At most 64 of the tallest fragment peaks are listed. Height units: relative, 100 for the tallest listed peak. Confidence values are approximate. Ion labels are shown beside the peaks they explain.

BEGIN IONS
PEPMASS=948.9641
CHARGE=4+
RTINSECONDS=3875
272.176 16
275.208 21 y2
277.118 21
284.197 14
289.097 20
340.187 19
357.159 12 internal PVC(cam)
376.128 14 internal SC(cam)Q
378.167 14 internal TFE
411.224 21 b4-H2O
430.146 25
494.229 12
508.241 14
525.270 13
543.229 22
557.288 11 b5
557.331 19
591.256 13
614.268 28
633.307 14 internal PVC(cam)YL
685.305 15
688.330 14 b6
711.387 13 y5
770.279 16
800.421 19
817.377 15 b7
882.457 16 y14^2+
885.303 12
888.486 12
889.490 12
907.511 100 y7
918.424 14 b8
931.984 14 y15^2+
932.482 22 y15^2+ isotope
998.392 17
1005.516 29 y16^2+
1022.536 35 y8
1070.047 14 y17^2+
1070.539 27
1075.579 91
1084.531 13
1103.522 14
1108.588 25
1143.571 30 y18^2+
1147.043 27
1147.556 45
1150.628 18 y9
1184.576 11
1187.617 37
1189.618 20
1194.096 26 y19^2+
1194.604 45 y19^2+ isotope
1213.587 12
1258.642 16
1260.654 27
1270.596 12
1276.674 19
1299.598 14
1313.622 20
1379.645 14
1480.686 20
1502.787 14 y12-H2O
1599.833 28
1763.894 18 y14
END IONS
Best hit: LIDSQMETSC(cam)QITFEFVDQEQLKDPVC(cam)YLKK (high)
Modified residues: carbamidomethylation on C10 and carbamidomethylation on C27 | Molecular formula: C166H262N40O55S3 | Theoretical neutral mass: 3791.8096 Da | Error: +4.7 ppm | Intensity explained: 40% | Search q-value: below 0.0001 | Protein match: Macrophage colony-stimulating factor 1 (CSF1, P09603) | Species: Homo sapiens

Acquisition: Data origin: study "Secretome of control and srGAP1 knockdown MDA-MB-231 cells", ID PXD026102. The sample comes from Homo sapiens. Sample conditions: strain: MDA-MB-231; material: conditioned medium (secretome); health: breast cancer; time: 48 h conditioning. The protease used was trypsin. Instrument | Q Exactive HF.